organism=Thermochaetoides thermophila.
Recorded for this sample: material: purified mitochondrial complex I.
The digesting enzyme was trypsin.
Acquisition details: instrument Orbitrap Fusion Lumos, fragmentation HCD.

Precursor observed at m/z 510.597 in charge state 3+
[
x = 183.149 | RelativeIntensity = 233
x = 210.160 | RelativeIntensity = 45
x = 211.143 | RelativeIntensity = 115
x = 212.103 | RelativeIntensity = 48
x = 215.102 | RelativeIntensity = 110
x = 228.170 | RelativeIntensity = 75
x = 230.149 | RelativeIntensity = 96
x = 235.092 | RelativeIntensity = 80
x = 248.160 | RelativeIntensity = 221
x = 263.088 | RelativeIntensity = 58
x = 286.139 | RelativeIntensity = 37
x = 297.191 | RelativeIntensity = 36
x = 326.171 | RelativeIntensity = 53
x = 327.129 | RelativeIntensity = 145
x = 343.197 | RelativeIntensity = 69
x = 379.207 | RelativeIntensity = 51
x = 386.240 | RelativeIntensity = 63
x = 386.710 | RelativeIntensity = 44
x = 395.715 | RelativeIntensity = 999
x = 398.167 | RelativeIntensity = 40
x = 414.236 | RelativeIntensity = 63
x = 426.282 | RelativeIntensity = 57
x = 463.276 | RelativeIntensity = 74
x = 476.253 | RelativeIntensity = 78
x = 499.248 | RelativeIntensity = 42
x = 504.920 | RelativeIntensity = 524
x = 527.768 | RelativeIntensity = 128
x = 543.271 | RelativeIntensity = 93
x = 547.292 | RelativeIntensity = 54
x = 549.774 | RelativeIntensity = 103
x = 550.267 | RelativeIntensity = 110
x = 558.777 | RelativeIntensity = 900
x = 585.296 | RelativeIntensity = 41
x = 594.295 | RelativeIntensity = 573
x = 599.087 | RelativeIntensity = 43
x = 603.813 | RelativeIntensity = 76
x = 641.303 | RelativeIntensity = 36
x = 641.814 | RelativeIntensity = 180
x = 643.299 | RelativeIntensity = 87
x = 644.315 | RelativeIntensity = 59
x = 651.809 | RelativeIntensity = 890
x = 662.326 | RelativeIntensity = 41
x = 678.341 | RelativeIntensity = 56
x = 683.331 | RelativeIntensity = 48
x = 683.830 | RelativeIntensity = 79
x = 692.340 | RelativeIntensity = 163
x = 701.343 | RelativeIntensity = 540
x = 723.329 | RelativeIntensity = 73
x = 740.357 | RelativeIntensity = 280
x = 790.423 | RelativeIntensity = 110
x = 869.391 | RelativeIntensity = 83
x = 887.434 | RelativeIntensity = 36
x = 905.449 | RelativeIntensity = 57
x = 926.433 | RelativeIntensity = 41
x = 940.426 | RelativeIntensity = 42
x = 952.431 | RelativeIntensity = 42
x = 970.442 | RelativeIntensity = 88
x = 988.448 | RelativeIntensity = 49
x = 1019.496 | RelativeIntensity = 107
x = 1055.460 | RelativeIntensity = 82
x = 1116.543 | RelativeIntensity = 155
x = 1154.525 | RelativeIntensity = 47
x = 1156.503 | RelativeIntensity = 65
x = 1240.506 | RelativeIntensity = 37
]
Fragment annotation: b(2)-H2O = 210.16 | b(2)-NH3 = 211.14 | PN internal = 212.10 | VD internal = 215.10 | b(2) = 228.17 | y(2)-H2O = 230.15 | y(2) = 248.16 | VDA internal = 286.14 | b(3)-NH3 = 326.17 | PND internal = 327.13 | b(3) = 343.20 | a(4) = 386.24 | y(7)-H2O^2+ = 386.71 | y(7)^2+ = 395.72 | DAPN internal = 398.17 | b(4) = 414.24 | y(4) = 476.25 | precursor-NH3^3+ = 504.92 | b(10)^2+ = 527.77 | y(5) = 547.29 | y(10)-H2O^2+ = 549.77 | y(10)-NH3^2+ = 550.27 | y(10)^2+ = 558.78 | y(11)^2+ = 594.30 | PNDSRA internal = 641.30 | b(12)^2+ = 641.81 | y(12)-NH3^2+ = 643.30 | y(12)^2+ = 651.81 | b(13)-H2O^2+ = 683.33 | b(13)-NH3^2+ = 683.83 | b(13)^2+ = 692.34 | y(13)^2+ = 701.34 | b(7)-NH3 = 723.33 | b(7) = 740.36 | y(7) = 790.42 | y(8)-H2O = 887.43 | y(8) = 905.45 | y(9) = 1019.50 | y(10) = 1116.54
First choice: KVDAPNDSRAPMTK
Match confidence: 0.99
Close rivals: none close
Modified residues: none
Chemical formula: C63H108N20O22S
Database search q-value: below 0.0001
Protein match: Exocyst complex component EXO84 (CTHT_0034630, G0S6E5)
Location: 318-331
Organism: Chaetomium thermophilum
Measured neutral mass: 1528.769 Da